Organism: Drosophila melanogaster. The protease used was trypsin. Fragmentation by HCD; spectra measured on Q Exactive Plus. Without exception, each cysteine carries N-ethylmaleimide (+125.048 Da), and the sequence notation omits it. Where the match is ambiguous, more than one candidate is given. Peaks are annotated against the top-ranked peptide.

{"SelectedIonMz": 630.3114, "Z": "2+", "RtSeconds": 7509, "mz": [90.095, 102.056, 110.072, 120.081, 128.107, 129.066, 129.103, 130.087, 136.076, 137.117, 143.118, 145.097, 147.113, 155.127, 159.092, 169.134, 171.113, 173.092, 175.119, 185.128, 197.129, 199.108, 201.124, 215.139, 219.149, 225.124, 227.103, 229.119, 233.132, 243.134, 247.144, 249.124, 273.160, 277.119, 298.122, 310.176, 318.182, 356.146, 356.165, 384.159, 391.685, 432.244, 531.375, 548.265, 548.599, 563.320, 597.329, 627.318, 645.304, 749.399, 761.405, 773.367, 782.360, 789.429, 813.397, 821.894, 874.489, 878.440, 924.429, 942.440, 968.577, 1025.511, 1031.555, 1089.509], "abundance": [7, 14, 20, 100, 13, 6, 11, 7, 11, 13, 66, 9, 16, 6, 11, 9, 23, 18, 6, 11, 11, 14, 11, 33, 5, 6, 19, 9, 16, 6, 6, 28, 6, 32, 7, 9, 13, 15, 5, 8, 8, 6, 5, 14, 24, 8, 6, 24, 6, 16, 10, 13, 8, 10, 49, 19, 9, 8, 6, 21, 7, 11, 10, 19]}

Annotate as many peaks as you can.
{"147.113": "y1+", "310.176": "y2+", "627.318": "y5+", "813.397": "y6+", "942.440": "y7+", "1089.509": "y8+", "171.113": "b2+", "318.182": "b3+", "129.103": "y1-H2O+", "130.087": "y1-NH3+", "563.320": "y5-CH4SO+", "749.399": "y6-CH4SO+", "878.440": "y7-CH4SO+", "924.429": "y7-H2O+", "1025.511": "y8-CH4SO+", "773.367": "b7-CH4SO+", "143.118": "a2+", "102.056": "Imm-E", "120.081": "Imm-F", "136.076": "Imm-Y", "159.092": "Imm-W"}

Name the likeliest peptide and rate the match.
* GIFEWGM(+15.99)LYK - 99%

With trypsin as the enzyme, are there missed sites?
There are none.

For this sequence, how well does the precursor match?
Computed m/z 630.3101, giving +2.1 ppm error.